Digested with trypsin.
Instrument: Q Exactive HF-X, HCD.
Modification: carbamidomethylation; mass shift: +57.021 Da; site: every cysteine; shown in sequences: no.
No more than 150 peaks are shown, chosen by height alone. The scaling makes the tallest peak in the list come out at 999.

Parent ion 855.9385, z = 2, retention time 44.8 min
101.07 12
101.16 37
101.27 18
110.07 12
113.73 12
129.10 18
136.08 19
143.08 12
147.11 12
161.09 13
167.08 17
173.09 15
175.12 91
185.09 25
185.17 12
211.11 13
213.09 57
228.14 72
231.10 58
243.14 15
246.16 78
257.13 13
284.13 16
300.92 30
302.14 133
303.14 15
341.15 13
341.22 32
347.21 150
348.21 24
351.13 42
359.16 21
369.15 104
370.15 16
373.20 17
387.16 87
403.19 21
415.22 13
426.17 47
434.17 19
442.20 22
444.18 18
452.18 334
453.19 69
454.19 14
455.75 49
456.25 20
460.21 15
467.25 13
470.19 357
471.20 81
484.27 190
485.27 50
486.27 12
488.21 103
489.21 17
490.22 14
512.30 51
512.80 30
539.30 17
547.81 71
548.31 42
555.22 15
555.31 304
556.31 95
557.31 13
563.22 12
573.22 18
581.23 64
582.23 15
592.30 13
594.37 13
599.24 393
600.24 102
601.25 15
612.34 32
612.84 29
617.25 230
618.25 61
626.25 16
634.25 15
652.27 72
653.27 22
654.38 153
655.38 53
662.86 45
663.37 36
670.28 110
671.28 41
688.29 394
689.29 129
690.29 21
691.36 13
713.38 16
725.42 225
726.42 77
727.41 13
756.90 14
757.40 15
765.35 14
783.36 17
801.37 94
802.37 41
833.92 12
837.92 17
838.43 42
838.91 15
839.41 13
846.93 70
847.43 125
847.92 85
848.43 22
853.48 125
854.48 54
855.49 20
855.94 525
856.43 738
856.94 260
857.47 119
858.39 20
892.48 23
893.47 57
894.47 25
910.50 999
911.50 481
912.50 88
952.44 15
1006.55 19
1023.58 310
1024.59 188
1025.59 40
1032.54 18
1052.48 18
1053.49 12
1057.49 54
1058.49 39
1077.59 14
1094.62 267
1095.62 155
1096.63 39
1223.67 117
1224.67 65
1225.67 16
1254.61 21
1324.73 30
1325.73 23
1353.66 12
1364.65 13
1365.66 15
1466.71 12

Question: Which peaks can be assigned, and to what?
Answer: 175.12 (y1), 246.16 (y2), 347.21 (y3), 484.27 (y4), 555.31 (y5), 654.38 (y6), 725.42 (y7), 853.48 (y8), 910.50 (y9), 455.75 (y9^2), 1023.58 (y10), 512.30 (y10^2), 1094.62 (y11), 547.81 (y11^2), 1223.67 (y12), 612.34 (y12^2), 1324.73 (y13), 662.86 (y13^2), 713.38 (y14^2), 756.90 (y15^2), 387.16 (b4), 488.21 (b5), 617.25 (b6), 688.29 (b7), 801.37 (b8), 858.39 (b9), 1057.49 (b11), 1364.65 (b14), 467.25 (y4-NH3), 893.47 (y9-NH3), 1006.55 (y10-NH3), 1077.59 (y11-NH3), 539.30 (y11-NH3^2), 369.15 (b4-H2O), 470.19 (b5-H2O), 599.24 (b6-H2O), 670.28 (b7-H2O), 783.36 (b8-H2O), 359.16 (a4), 460.21 (a5), 846.93 (parent-H2O^2), 847.43 (parent-NH3^2), 855.94 (parent^2), 173.09 (int TA), 213.09 (int TE-H2O), 231.10 (int TE), 257.13 (int GQA), 284.13 (int TEA-H2O), 302.14 (int TEA), 403.19 (int TTEA), 415.22 (int TEAI), 101.07 (Q immonium), 110.07 (H immonium), 303.14 (int TEA isotope), 348.21 (y3 isotope), 370.15 (b4-H2O isotope), 456.25 (y9^2 isotope), 471.20 (b5-H2O isotope), 485.27 (y4 isotope), 486.27 (y4 2nd isotope), 489.21 (b5 isotope), 512.80 (y10^2 isotope), 548.31 (y11^2 isotope), 556.31 (y5 isotope), 557.31 (y5 2nd isotope), 600.24 (b6-H2O isotope), 601.25 (b6-H2O 2nd isotope), 612.84 (y12^2 isotope), 618.25 (b6 isotope), 655.38 (y6 isotope), 663.37 (y13^2 isotope), 671.28 (b7-H2O isotope), 689.29 (b7 isotope), 690.29 (b7 2nd isotope), 726.42 (y7 isotope), 757.40 (y15^2 isotope), 802.37 (b8 isotope), 847.92 (parent-NH3^2 isotope), 848.43 (parent-NH3^2 2nd isotope), 854.48 (y8 isotope), 894.47 (y9-NH3 isotope), 911.50 (y9 isotope), 912.50 (y9 2nd isotope), 1024.59 (y10 isotope), 1025.59 (y10 2nd isotope), 1058.49 (b11 isotope), 1095.62 (y11 isotope), 1096.63 (y11 2nd isotope), 1224.67 (y12 isotope), 1225.67 (y12 2nd isotope), 1325.73 (y13 isotope), 1365.66 (b14 isotope)

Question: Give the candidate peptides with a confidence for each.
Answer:
#1 (pyro)-QSSTTEAIGQAVAHTAR, very strong, 99%